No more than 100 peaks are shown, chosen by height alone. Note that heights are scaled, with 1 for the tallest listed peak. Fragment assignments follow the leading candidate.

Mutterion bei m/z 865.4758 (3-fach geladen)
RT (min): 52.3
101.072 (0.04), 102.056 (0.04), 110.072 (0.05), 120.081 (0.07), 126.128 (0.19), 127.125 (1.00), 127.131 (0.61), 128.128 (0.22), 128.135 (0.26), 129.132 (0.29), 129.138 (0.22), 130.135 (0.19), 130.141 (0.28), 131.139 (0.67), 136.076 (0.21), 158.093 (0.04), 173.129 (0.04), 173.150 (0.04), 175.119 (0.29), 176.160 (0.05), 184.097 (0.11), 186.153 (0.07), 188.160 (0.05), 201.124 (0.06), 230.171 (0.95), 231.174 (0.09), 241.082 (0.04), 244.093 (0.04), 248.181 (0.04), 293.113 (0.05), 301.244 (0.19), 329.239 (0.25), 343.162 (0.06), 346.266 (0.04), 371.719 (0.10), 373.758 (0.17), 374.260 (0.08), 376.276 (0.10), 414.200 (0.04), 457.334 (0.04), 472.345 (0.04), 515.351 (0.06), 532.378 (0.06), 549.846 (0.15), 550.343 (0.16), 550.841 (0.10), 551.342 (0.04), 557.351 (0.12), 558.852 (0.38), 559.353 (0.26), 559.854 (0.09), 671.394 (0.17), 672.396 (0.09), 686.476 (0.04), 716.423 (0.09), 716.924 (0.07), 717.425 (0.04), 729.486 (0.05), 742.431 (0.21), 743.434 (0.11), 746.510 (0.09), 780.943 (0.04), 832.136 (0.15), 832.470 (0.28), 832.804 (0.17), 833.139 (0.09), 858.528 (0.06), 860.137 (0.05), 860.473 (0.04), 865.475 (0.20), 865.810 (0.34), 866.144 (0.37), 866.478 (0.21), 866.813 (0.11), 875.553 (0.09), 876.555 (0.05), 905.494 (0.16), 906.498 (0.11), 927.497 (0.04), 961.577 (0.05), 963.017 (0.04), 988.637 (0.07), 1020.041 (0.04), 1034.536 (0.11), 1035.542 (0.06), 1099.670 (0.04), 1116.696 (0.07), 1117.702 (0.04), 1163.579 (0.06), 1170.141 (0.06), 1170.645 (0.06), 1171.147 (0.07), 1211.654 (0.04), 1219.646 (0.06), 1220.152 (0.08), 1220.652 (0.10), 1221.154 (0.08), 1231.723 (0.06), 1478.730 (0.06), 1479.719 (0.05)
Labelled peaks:
Q immonium	101.07
E immonium	102.06
tag reporter	126.13
tag reporter	127.13
tag reporter	127.13
tag reporter	128.13
tag reporter	128.14
tag reporter	129.13
tag reporter	129.14
tag reporter	130.14
tag reporter	130.14
tag reporter	131.14
Y immonium	136.08
y1-NH3	158.09
internal SL-CO	173.13
y1	175.12
internal SL	201.12
whole tag	230.17
whole tag 13C	231.17
internal DQ	244.09
internal YE	293.11
a1	301.24
b1	329.24
internal K(+100.02)N	343.16
b4^2	371.72
y4^2	373.76
y4^2 13C	374.26
internal K(+100.02)NA	414.20
y2-NH3	515.35
y2	532.38
y7-H2O^2	549.85
y7-NH3^2	550.34
y7-NH3^2 13C	550.84
y7-NH3^2 13C2	551.34
b2	557.35
y7^2	558.85
y7^2 13C	559.35
y7^2 13C2	559.85
b3	671.39
b3 13C	672.40
y10^2	716.42
y10^2 13C	716.92
y10^2 13C2	717.43
y4-NH3	729.49
b4	742.43
b4 13C	743.43
y4	746.51
y11^2	780.94
y5-NH3	858.53
prec^3	865.48
prec^3 13C	865.81
prec^3 13C2	866.14
prec^3 13C3	866.48
y5	875.55
y5 13C	876.56
b5	905.49
b5 13C	906.50
y6	988.64
b6	1034.54
b6 13C	1035.54
y7-NH3	1099.67
y7	1116.70
y7 13C	1117.70
b7	1163.58
y8	1231.72
b10	1478.73
Candidates, best first:
  (+229.16)-VK(+100.02)NAYEESLDQLETLK(+229.16)R, probability 0.90
Modified residues: a TMT 6/10/11-plex tag on the N-terminus, succinylation on K2 and a TMT 6/10/11-plex tag on K16; Calculated mass: 2593.4005 Da; Mass error: +2.0 ppm; Cleavages seen: 14 of 16; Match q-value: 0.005; Protein match: Myosin-4 (Myh4, Q5SX39); Protein positions: 1488-1504; Species: Mus musculus; Precursor neutral mass: 2593.406 Da; Order not shown by the fragments: S8-L9, T14-L15

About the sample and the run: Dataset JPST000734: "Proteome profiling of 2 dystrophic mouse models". Sample species: Mus musculus. Sample conditions: strain: C57BL/6 background; material: tibialis anterior muscle; health: mixed: healthy and Duchenne muscular dystrophy models; multiplexed genotypes: wild type, mdx, mdx52 (3 mice each); fraction: IEF fraction 36. Proteolysis was carried out with trypsin. Instrument: Q Exactive, HCD.